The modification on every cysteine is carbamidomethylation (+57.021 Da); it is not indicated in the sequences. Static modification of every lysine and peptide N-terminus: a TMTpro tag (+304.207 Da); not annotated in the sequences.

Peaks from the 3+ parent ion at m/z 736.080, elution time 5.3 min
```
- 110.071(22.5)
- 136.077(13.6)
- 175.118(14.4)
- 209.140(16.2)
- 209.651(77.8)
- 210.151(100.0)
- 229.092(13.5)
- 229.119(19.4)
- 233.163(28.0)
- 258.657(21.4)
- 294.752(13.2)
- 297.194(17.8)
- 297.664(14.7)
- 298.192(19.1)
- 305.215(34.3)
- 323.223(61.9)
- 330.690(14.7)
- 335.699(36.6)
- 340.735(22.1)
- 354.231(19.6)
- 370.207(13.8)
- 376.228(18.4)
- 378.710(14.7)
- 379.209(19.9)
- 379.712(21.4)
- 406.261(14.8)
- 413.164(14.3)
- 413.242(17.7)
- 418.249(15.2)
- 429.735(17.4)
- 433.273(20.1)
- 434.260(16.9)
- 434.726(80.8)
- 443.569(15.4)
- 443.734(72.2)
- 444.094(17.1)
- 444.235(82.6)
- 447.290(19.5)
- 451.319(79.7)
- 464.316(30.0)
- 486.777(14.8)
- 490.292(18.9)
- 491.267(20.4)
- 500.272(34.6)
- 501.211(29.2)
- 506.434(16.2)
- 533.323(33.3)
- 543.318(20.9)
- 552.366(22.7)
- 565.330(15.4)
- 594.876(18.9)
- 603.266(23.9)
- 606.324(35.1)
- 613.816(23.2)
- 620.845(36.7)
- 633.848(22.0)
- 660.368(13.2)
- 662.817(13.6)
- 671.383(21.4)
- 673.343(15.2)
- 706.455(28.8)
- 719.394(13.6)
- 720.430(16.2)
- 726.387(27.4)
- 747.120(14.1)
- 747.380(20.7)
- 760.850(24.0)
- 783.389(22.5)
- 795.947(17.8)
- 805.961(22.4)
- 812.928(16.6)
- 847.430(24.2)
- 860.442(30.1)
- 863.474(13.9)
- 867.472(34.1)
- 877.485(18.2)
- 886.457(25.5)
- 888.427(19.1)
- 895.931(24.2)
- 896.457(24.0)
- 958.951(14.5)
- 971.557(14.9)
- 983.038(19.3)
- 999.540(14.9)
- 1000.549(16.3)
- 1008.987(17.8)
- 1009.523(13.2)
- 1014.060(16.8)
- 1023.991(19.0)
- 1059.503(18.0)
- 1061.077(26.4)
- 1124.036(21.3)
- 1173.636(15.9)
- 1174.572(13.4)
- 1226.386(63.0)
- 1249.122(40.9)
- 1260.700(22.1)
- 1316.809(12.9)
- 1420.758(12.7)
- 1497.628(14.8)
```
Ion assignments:
ion	m/z
imm(H)	110.07
tag ion	305.22
b3++	335.70
b4-H2O++	370.21
b4++	379.21
a1	406.26
b1	434.26
b5-H2O++	434.73
b5++	443.73
y1	451.32
b6-H2O++	491.27
b6++	500.27
b2	533.32
b8++	620.85
b10-NH3++	726.39
y5	867.47
b5	886.46
b6	999.54
b6 isotope	1000.55
Shortlist:
1. EVHSEIIQVEATDK - near certain, 98%
Formula: C84[13C]14H162N20[15N]4O32
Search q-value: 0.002
Residues whose order the peaks leave open: I7-Q8, E10-D13

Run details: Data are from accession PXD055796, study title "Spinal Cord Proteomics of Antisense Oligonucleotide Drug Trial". The sample was prepared from Homo sapiens. The digestion used trypsin. Instrument: Orbitrap Astral; fragmentation: HCD.